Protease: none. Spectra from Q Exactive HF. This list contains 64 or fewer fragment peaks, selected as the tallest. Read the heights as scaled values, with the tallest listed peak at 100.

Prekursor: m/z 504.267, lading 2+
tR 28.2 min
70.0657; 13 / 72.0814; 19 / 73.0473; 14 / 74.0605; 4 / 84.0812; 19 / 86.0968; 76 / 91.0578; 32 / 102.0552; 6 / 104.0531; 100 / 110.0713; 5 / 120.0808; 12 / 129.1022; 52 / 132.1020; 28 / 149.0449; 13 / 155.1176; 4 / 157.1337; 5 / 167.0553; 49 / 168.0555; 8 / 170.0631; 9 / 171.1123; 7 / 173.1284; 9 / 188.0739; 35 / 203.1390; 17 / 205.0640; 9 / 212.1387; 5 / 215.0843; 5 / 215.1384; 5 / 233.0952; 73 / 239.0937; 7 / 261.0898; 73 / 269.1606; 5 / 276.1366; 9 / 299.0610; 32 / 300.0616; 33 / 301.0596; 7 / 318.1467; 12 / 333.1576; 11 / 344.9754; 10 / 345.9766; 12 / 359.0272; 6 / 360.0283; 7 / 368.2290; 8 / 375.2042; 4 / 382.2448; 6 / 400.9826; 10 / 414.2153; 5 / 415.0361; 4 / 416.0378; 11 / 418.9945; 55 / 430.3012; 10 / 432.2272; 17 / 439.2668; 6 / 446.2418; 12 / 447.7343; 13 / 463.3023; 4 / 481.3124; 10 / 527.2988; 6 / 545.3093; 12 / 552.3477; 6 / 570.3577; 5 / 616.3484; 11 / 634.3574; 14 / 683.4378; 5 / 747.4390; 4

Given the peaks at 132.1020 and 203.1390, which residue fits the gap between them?
Delta = 71.0370; match: alanine (A) (residue mass 71.0371).

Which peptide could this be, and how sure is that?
{"MEIGM(+15.99)KVAL": "near certain, 99%"}

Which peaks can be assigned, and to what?
m/z 72.0814: imm V
m/z 84.0812: imm K-NH3
m/z 86.0968: imm L/I
m/z 102.0552: imm E
m/z 104.0531: imm M
m/z 132.1020: y(1)+
m/z 203.1390: y(2)+
m/z 233.0952: a(2)+
m/z 261.0898: b(2)+
m/z 318.1467: int. IGM(+15.99)
m/z 333.1576: int. GM(+15.99)K
m/z 375.2042: int. M(+15.99)KV
m/z 430.3012: y(4)+
m/z 432.2272: int. GM(+15.99)KV
m/z 446.2418: int. IGM(+15.99)K
m/z 570.3577: y(6)-CH4SO+
m/z 634.3574: y(6)+
m/z 747.4390: y(7)+

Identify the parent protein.
Scaffold protein ILK (ILK, Q13418), residues 398 to 406.

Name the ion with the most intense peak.
For m/z 104.0531, the assignment is imm M: the immonium ion of methionine.

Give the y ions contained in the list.
y1, y2, y4, y6 and y7.

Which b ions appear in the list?
b2.